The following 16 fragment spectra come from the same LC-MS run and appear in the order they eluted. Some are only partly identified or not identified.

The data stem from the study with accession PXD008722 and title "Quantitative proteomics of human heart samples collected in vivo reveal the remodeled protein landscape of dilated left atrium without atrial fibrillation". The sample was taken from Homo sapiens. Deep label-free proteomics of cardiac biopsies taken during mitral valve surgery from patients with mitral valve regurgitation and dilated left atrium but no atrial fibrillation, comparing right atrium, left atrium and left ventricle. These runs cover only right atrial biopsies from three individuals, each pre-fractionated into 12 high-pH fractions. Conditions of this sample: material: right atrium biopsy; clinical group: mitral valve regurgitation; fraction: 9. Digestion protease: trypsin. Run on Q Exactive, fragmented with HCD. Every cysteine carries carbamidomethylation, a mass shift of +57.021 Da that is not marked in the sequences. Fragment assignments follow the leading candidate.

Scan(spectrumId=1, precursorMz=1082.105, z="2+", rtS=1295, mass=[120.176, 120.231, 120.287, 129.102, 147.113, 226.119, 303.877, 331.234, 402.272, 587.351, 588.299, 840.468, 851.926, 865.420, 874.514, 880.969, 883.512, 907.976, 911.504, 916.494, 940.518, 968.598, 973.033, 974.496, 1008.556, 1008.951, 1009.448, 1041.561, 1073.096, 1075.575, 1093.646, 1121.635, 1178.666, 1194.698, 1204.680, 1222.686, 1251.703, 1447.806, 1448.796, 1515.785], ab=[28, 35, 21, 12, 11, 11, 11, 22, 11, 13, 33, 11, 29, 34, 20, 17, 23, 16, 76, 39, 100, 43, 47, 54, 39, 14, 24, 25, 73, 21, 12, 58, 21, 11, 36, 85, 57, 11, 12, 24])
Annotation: y1 +K 147.113, y3 +LA 331.234, y4 +A 402.272, y6 +GQ 587.351, y9 +PQQ 940.518, y10 +T 1041.561, y12 +PI 1251.703, b7 840.468, b8 +A 911.504, b9 +P 1008.556, b10 +I 1121.635, b11 +T 1222.686, b13 +PQ 1447.806, b16(2+) +QGQ 880.969, b17(2+) +A 916.494, b18(2+) +L 973.033, y1-H2O 129.102, b11-H2O 1204.680, b17-NH3(2+) 907.976, a8 883.512, a10 1093.646, a11 1194.698, parent-NH3(2+) 1073.096, int. PQ 226.119
Sequence: RLKEQGQAPITPQQGQALAK isolated at M+1, probability 0.99

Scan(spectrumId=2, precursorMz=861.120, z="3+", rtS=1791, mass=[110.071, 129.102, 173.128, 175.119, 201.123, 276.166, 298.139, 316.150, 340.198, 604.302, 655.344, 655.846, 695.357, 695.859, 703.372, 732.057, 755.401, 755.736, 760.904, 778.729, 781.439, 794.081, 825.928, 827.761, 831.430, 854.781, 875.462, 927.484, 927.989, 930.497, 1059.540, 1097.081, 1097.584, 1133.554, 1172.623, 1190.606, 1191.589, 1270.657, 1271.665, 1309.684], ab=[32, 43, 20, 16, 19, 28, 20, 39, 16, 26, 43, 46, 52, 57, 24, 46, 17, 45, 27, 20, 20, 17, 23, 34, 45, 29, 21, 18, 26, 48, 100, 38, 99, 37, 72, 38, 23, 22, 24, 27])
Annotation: y1 +R 175.119, y2 +T 276.166, y5 +AQE 604.302, y6 +V 703.372, y7 +Q 831.430, y8 +V 930.497, y9 +E 1059.540, y10 +I 1172.623, y11 +H 1309.684, y11(2+) 655.344, y16(2+) 927.484, y19(2+) +PNK 1097.081, y20(3+) +A 755.401, b2 +VT 201.123, b3 +D 316.150, b12 1270.657, b14(2+) +HI 760.904, y15-NH3(2+) 875.462, b3-H2O 298.139, b13-H2O(2+) 695.357, a2 173.128, parent-NH3(3+) 854.781, int. PNK 340.198, imm(H) 110.071, y11(2+)+i 655.846, b13-H2O(2+)+i 695.859, y20(3+)+i 755.736, y16(2+)+i 927.989, y19(2+)+i 1097.584, b12+i 1271.665
Sequence: VTDAPNKSEISKHIEVQVAQETR isolated at M+2, probability 0.90; VTDAPN(+0.98)KSEISKHIEVQVAQETR isolated at M+1, probability 0.05

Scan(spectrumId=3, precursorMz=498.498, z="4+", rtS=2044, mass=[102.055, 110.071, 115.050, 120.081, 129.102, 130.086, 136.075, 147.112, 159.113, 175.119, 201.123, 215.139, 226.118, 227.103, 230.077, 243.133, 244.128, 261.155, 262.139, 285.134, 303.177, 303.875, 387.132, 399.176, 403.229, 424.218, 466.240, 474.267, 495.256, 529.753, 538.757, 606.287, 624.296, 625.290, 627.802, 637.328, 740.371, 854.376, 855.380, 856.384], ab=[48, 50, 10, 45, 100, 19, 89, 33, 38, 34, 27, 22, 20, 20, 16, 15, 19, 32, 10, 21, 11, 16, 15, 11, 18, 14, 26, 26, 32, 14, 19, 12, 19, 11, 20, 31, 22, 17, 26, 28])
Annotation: y1 +K 147.112, y2 +N 261.155, y3 +Y 424.218, y4 +A 495.256, y5 +E 624.296, b2 +LQ(+0.98) 243.133, b6 740.371, b10(2+) 627.802, y1-H2O 129.102, y1-NH3 130.086, y2-NH3 244.128, y5-H2O 606.287, a2 215.139, int. PE 227.103, int. FH 285.134, int. PEC 387.132, int. FHN 399.176, imm(E) 102.055, imm(H) 110.071, imm(F) 120.081, imm(Y) 136.075
Sequence: LQ(+0.98)FHNVKPECLEAYNK, probability 0.90; LQFHN(+0.98)VKPECLEAYNK, probability 0.05

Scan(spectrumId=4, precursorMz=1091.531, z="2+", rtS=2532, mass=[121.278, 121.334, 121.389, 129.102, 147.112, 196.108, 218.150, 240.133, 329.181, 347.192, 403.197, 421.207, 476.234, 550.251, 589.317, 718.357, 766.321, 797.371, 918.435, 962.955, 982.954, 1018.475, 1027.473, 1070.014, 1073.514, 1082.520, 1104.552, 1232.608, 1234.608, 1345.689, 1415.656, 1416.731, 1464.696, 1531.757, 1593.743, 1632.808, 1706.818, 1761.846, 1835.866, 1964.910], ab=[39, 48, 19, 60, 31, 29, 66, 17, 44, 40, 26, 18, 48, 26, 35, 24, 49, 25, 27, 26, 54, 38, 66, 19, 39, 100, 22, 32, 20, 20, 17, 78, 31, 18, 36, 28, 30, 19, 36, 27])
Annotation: y1 +K 147.112, y2 +A 218.150, y3 +E 347.192, y4 +E 476.234, y5 +L 589.317, y6 +E 718.357, y9 +RTE 1104.552, y10 +Q 1232.608, y11 +I 1345.689, y12 +A 1416.731, y13 +D 1531.757, y14 +T 1632.808, y15 +E 1761.846, y16(2+) +Y 962.955, b3 +(+27.99)-TKY 421.207, b4 +E 550.251, b6 +TD 766.321, b10 1234.608, b12 +TE 1464.696, b13 +E 1593.743, b13(2+) 797.371, b14 +L 1706.818, b15 +E 1835.866, b15(2+) 918.435, b16 +E 1964.910, b16(2+) 982.954, b17(2+) +A 1018.475, y1-H2O 129.102, y3-H2O 329.181, b2-H2O 240.133, b3-H2O 403.197, parent-H2O(2+) 1082.520
Sequence: (+27.99)-TKYETDAIQRTEELEEAK, probability 0.90

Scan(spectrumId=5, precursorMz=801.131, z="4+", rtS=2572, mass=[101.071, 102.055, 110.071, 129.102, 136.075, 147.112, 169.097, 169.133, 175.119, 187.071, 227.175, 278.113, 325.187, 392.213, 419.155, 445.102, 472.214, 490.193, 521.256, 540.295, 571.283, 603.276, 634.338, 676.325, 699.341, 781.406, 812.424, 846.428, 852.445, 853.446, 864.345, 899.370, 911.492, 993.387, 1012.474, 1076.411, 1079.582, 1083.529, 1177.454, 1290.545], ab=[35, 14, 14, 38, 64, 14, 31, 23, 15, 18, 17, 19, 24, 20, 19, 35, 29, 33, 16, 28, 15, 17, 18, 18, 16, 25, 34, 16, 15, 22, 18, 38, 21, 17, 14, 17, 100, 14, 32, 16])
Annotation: y1 +K 147.112, b2 +AP 169.097, b16(3+) 603.276, y1-H2O 129.102, imm(Q) 101.071, imm(E) 102.055, imm(H) 110.071, imm(Y) 136.075
Sequence: APGHYEFTQVHNLPESDSESTQNEKRAK isolated at M+2, probability 0.30

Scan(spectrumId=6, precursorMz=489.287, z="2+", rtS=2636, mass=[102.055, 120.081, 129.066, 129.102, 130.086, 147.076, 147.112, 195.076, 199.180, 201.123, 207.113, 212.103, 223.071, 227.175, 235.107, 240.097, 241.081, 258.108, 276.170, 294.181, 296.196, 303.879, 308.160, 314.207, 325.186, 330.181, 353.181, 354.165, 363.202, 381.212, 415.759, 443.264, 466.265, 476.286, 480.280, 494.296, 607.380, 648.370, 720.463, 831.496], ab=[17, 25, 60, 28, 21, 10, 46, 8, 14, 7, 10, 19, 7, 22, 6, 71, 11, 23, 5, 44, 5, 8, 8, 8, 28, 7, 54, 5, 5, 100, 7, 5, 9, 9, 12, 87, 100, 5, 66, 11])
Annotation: y1 +K 147.112, y2 +F 294.181, y3 +S 381.212, y4 +L 494.296, y5 +L 607.380, y6 +I 720.463, b2 +Q(+0.98)Q 258.108, y1-H2O 129.102, y1-NH3 130.086, y2-H2O 276.170, y3-H2O 363.202, y4-H2O 476.286, y7-NH3 831.496, y7-H2O(2+) 415.759, b2-H2O 240.097, b2-NH3 241.081, b3-H2O 353.181, b3-NH3 354.165, b4-H2O 466.265, a1 102.055, parent-H2O(2+) 480.280, int. IL-CO 199.180, int. LS 201.123, int. SF-CO 207.113, int. IL 227.175, int. SF 235.107, int. LLS-H2O 296.196, int. LLS 314.207, imm(F) 120.081
Sequence: Q(+0.98)QILLSFK, probability 0.50; QQ(+0.98)ILLSFK, probability 0.45

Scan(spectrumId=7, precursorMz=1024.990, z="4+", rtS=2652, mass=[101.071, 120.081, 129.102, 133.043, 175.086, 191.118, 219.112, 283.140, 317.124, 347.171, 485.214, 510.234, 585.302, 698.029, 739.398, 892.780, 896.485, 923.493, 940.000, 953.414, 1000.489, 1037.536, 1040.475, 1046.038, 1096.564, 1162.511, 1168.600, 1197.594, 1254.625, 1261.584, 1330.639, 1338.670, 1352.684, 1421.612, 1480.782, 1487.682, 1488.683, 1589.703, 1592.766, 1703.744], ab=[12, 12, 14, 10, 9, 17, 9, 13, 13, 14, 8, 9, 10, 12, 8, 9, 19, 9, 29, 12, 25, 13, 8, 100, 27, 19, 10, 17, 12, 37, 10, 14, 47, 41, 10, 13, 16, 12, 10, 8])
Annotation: y4 585.302, y10 1168.600, y12 +PS 1352.684, y13 +K 1480.782, y16(2+) +PTI 896.485, y17(2+) +S 940.000, y19(2+) +PD 1046.038, y20(2+) +T 1096.564, y21(2+) +W(+15.99) 1197.594, y22(2+) +N 1254.625, y24(2+) +PA 1338.670, y24(3+) 892.780, b2 +AF 219.112, b3 +Q 347.171, b4 +Y 510.234, b10 1162.511, b11 +V 1261.584, b12 +C 1421.612, b14 +PA 1589.703, b15 +N 1703.744, b16(2+) +W(+15.99) 953.414, y1-H2O 129.102, y19-NH3(2+) 1037.536, a2 191.118, int. PAN 283.140, int. NW(+15.99) 317.124, int. PANW(+15.99) 485.214, imm(Q) 101.071, imm(F) 120.081, imm(C(cam)) 133.043
Sequence: AFQYVETHGEVCPANW(+15.99)TPDSPTIKPSPAASKEYFQK, probability 0.40

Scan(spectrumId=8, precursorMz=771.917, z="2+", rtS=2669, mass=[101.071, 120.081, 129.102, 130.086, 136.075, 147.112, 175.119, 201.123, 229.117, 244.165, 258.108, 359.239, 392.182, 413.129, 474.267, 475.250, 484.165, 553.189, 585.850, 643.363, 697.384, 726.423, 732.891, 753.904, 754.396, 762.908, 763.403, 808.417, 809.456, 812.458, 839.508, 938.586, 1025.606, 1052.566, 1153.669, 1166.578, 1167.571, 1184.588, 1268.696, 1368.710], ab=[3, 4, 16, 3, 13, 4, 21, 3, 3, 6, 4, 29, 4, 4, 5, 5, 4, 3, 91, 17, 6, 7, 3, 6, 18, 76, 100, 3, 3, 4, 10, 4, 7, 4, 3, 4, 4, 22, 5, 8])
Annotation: y1 +R 175.119, y3 +IA 359.239, y4 +D 474.267, y11(2+) 585.850, y12(2+) +N(+0.98) 643.363, b2 +QE 258.108, b11 1184.588, b13 +IA 1368.710, y6-NH3 726.423, y7-NH3 839.508, y9-NH3 1025.606, y11-NH3 1153.669, y12-NH3 1268.696, b4-NH3 413.129, b5-NH3 484.165, b11-H2O 1166.578, b11-NH3 1167.571, a1 101.071, parent-H2O(2+) 762.908, parent-NH3(2+) 763.403, int. DI-CO 201.123, int. DI 229.117
Sequence: QEN(+0.98)GASVILRDIAR, probability 0.90

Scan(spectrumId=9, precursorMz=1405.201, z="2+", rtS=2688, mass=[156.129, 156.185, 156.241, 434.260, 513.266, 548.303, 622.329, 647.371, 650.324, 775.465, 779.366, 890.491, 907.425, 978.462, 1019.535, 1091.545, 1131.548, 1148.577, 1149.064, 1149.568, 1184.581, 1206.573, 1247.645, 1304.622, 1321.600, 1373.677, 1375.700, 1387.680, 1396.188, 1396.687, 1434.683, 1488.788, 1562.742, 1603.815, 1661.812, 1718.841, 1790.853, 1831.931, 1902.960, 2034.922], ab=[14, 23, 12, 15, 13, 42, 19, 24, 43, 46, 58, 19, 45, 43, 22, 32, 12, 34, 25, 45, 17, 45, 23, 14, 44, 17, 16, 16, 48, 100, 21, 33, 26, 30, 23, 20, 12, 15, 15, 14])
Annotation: y4 434.260, y5 +N 548.303, y6 +V 647.371, y7 +K 775.465, y8 +D 890.491, y9 +E 1019.535, y10 +E 1148.577, y11 +V 1247.645, y12 +Q 1375.700, y13 +L 1488.788, y14 +D 1603.815, y15 +D 1718.841, y16 +L 1831.931, y17 +A 1902.960, y20(2+) +HQ(+0.98)Q 1149.064, y21(2+) +A 1184.581, b5 513.266, b6 +H 650.324, b7 +Q(+0.98) 779.366, b8 +Q 907.425, b9 +A 978.462, b10 +L 1091.545, b11 +D 1206.573, b12 +D 1321.600, b13 +L 1434.683, b14 +Q 1562.742, b15 +V 1661.812, b16 +E 1790.853, b18 +ED 2034.922, b20(2+) +KV 1131.548, y23-NH3(2+) 1304.622, a6 622.329, parent-H2O(2+) 1396.188, parent-NH3(2+) 1396.687, y20(2+)+i 1149.568
Sequence: ALQEAHQ(+0.98)QALDDLQVEEDKVNSLSK, probability 0.95

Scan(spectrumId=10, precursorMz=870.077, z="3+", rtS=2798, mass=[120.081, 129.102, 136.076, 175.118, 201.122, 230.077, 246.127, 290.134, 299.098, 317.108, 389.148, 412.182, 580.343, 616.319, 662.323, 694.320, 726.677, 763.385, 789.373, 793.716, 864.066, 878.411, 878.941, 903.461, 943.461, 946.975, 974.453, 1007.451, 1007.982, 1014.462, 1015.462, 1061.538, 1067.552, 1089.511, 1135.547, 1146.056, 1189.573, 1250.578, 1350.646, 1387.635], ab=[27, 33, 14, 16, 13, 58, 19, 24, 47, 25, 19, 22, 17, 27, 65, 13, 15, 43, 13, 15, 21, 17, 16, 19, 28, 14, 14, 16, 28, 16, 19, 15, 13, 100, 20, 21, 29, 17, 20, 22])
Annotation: y1 +R 175.118, y5 616.319, y6 +F 763.385, y7 +D 878.411, y8 +E 1007.451, y9 +K 1135.547, y10 +D 1250.578, y11 +H 1387.635, y11(2+) 694.320, y14(2+) +LQK 878.941, y15(2+) +E 943.461, y16(2+) +E 1007.982, y17(2+) +Y 1089.511, y18(2+) +I 1146.056, y19(2+) +S 1189.573, b2 +ND 230.077, b3 +S 317.108, b3-H2O 299.098, b4-H2O 412.182, parent-NH3(3+) 864.066, int. SI 201.122, imm(F) 120.081, imm(Y) 136.076
Sequence: NDSIYEELQKHDKEDFPASWR isolated at M+1, probability 0.99

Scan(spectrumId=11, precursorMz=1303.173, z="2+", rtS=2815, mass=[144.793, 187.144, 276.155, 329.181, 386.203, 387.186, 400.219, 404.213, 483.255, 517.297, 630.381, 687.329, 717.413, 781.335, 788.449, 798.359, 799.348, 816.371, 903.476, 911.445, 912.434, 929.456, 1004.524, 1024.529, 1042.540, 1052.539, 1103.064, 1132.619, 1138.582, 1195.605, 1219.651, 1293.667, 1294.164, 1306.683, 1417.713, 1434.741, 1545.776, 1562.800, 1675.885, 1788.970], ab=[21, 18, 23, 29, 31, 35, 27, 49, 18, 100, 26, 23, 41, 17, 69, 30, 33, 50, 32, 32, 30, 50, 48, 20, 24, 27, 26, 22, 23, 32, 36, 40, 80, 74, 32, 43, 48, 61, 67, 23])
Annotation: y2 +EK 276.155, y3 +Q 404.213, y4 +L 517.297, y5 +I 630.381, y6 +S 717.413, y7 +A 788.449, y8 +D 903.476, y9 +T 1004.524, y10 +K 1132.619, y11 +S 1219.651, y12 +S 1306.683, y13 +Q 1434.741, y14 +Q 1562.800, y15 +I 1675.885, y16 +I 1788.970, y19(2+) +GEE 1052.539, y20(2+) +T 1103.064, y21(2+) +A 1138.582, y22(2+) +N 1195.605, b3 +TLN 329.181, b4 +A 400.219, b7 +TGE 687.329, b8 +E 816.371, b9 +I 929.456, b10 +I 1042.540, y3-H2O 386.203, y3-NH3 387.186, y13-NH3 1417.713, y14-NH3 1545.776, b5-H2O 483.255, b8-H2O 798.359, b8-NH3 799.348, b9-H2O 911.445, b9-NH3 912.434, b10-H2O 1024.529, a2 187.144, parent-H2O(2+) 1293.667, parent-NH3(2+) 1294.164
Sequence: TLNATGEEIIQQSSKTDASILQEK isolated at M+1, probability 0.99

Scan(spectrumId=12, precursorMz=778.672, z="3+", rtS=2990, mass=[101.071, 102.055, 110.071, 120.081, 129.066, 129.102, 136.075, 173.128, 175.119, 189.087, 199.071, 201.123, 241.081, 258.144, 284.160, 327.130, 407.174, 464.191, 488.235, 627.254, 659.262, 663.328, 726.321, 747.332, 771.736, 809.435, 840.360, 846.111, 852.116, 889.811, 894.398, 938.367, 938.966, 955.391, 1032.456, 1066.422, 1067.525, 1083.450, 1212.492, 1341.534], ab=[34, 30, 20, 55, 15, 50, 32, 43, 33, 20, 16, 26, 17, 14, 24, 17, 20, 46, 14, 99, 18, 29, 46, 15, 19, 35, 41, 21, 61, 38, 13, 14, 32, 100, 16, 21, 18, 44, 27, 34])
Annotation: y1 +R 175.119, y3 +CE 464.191, y4 +Y 627.254, y5 +V 726.321, y6 +N 840.360, y7 +N(+0.98) 955.391, y8 +Q 1083.450, y9 +E 1212.492, y10 +E 1341.534, b2 +TS 189.087, b5 +LAD 488.235, b7 +VC 747.332, b8 +F 894.398, y7-NH3 938.367, y8-NH3 1066.422, b3-H2O 284.160, int. SL-CO 173.128, int. SL 201.123, int. VCF 407.174, imm(Q) 101.071, imm(E) 102.055, imm(F) 120.081, imm(Y) 136.075
Sequence: TSLADVCFVEEQN(+0.98)NVYCER, probability 0.90; TSLADVCFVEEQNN(+0.98)VYCER, probability 0.05

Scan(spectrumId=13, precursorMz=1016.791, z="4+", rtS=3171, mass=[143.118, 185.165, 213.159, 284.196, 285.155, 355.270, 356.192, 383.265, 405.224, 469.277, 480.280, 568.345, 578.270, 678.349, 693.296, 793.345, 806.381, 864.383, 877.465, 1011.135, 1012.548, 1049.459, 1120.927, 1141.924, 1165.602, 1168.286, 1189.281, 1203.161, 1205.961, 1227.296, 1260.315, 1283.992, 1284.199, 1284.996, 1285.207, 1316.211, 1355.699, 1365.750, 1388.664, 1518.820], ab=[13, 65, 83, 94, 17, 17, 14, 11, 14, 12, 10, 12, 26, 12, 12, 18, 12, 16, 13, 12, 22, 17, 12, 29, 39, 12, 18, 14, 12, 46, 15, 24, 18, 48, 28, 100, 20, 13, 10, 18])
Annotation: y5 578.270, y6 +D 693.296, y7 +L 806.381, y12 1355.699, y12(2+) 678.349, y15(2+) +RLE 877.465, y21(2+) 1203.161, y23(2+) +PE 1316.211, y24(2+) +V 1365.750, y27(3+) +PAH 1012.548, y31(3+) 1141.924, y32(3+) +A 1165.602, y33(3+) +A 1189.281, y34(3+) +N 1227.296, y35(3+) +V 1260.315, y36(3+) +A 1283.992, b2 +VL 213.159, b3 +A 284.196, b4 +V 383.265, b6 +NA 568.345, b5-NH3 480.280, a2 185.165, a4 355.270, int. AVN 285.155, int. AVNA 356.192, int. PAHV 405.224
Sequence: VLAVNAAGESDPAHVPEPVLVKDRLEPPELILDANM(+15.99)AR isolated at M+2, probability 0.90

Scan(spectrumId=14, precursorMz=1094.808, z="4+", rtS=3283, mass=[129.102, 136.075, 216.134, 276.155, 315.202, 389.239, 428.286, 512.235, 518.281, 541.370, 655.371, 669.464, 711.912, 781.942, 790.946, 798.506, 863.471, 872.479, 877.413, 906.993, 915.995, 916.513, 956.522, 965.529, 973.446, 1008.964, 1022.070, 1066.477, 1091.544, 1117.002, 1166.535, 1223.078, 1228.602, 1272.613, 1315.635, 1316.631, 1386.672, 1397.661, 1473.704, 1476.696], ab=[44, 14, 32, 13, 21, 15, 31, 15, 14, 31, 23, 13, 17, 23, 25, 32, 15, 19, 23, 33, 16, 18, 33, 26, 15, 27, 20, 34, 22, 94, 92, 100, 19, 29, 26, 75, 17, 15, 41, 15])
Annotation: y2 +EK 276.155, y3 +L 389.239, y4 +E 518.281, y7 +TEE 877.413, y9 +TL 1091.544, y10 +H 1228.602, y11 +S 1315.635, y12 +A 1386.672, y13 +S 1473.704, y17(2+) 973.446, y18(2+) +A 1008.964, y19(2+) +D 1066.477, y20(2+) +T 1117.002, y21(2+) +V 1166.535, y22(2+) +I 1223.078, y23(2+) +V 1272.613, y25(2+) +YS 1397.661, y27(2+) +GT 1476.696, b2 +SK 216.134, b3 +V 315.202, b4 +I 428.286, b5 +L 541.370, b6 +K 669.464, b7 +E 798.506, b12(2+) 655.371, b13(2+) +L 711.912, b15(2+) +GT 790.946, b16(2+) +Y 872.479, b17(2+) +S 915.995, b18(2+) +V 965.529, b19(2+) +I 1022.070, y1-H2O 129.102, b15-H2O(2+) 781.942, b16-H2O(2+) 863.471, b17-H2O(2+) 906.993, b18-H2O(2+) 956.522, int. PGLED 512.235, imm(Y) 136.075, y11+i 1316.631
Sequence: SKVILKEPGLEDLGTYSVIVTDADEDISASHTLTEEELEK isolated at M+2, probability 0.99

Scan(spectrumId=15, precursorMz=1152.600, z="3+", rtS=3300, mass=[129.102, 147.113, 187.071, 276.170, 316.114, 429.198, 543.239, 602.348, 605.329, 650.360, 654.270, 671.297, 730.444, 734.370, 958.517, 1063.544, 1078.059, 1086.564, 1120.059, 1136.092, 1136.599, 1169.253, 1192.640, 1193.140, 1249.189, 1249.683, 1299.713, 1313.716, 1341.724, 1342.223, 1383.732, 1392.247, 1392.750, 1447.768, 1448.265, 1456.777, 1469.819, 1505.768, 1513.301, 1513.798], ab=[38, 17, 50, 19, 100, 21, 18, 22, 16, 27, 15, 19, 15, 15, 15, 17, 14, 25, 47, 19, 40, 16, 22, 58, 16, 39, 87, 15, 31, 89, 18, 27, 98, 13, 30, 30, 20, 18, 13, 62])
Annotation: y1 +K 147.113, y5 602.348, y6 +K 730.444, y11 1299.713, y11(2+) 650.360, y13 +GL 1469.819, y19(2+) 1086.564, y20(2+) +V 1136.092, y21(2+) +L 1192.640, y22(2+) +I 1249.189, y24(2+) +GQ 1341.724, y25(2+) +T 1392.247, y27(2+) +NQ 1513.301, b2 +AD 187.071, b3 +E 316.114, b4 +L 429.198, b5 +N 543.239, b6 +Q 671.297, y1-H2O 129.102, y25-NH3(2+) 1383.732, y26-NH3(2+) 1447.768, b6-NH3 654.270, y20(2+)+i 1136.599, y21(2+)+i 1193.140, y22(2+)+i 1249.683, y24(2+)+i 1342.223, y25(2+)+i 1392.750, y26-NH3(2+)+i 1448.265, y27(2+)+i 1513.798
Sequence: ADELNQTGQILVEQMGKEGLPTEEIKNVLEK isolated at M+2, probability 0.98

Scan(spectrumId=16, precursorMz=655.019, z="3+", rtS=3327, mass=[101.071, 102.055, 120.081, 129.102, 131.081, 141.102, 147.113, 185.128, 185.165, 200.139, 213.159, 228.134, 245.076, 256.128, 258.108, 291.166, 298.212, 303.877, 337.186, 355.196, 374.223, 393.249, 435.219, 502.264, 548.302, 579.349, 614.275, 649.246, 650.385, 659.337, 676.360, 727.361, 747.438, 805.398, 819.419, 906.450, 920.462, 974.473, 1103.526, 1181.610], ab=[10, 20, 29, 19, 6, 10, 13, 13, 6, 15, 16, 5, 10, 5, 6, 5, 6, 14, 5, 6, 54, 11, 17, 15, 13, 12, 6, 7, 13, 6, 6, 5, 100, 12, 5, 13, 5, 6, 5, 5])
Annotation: y1 +K 147.113, y3 +FV 393.249, y5 +SV 579.349, y6 +A 650.385, y7 +P 747.438, y7(2+) 374.223, b2 +VL 213.159, b8 974.473, b9 +E 1103.526, y1-H2O 129.102, a2 185.165, int. EN(+0.98) 245.076, int. PAS 256.128, int. QE 258.108, int. PASV 355.196, int. PASVF 502.264, imm(Q) 101.071, imm(E) 102.055, imm(F) 120.081
Sequence: VLIFQEEN(+0.98)EIPASVFVK, probability 0.60; VLIFQ(+0.98)EENEIPASVFVK, probability 0.35